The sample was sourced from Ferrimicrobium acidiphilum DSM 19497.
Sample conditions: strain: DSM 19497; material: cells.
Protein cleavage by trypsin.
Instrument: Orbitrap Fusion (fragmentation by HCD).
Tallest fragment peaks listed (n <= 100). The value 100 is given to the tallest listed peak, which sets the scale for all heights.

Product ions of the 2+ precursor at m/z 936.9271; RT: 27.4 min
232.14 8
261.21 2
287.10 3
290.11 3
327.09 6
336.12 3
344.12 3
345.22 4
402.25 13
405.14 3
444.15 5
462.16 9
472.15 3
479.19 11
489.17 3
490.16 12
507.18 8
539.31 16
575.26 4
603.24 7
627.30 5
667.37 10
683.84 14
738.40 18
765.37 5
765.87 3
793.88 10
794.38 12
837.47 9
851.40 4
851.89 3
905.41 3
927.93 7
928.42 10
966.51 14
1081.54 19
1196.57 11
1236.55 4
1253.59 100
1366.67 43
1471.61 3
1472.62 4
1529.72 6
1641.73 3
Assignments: 232.14 y2 | 345.22 y3 | 402.25 y4 | 539.31 y5 | 667.37 y6 | 738.40 y7 | 837.47 y8 | 966.51 y9 | 1081.54 y10 | 1196.57 y11 | 1253.59 y12 | 627.30 y12++ | 1366.67 y13 | 683.84 y13++ | 1529.72 y14 | 765.37 y14++ | 793.88 y15++ | 851.40 y16++ | 287.10 b3 | 344.12 b4 | 507.18 b5 | 1471.61 b14 | 1236.55 y12-NH3 | 327.09 b4-NH3 | 489.17 b5-H2O | 490.16 b5-NH3 | 603.24 b6-NH3 | 479.19 a5 | 927.93 precursor-H2O++ | 928.42 precursor-NH3++ | 336.12 int. DGY | 794.38 y15++ 13C
Sequence: GNDGYIGDDEVAQHGIGR
Confidence in the match: almost certain, 99%
Modifications: none
Chemical formula: C77H117N25O30
Calculated mass: 1871.8398 Da
Explained intensity: 90%
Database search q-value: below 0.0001
Species: Ferrimicrobium acidiphilum
Precursor neutral mass: 1871.840 Da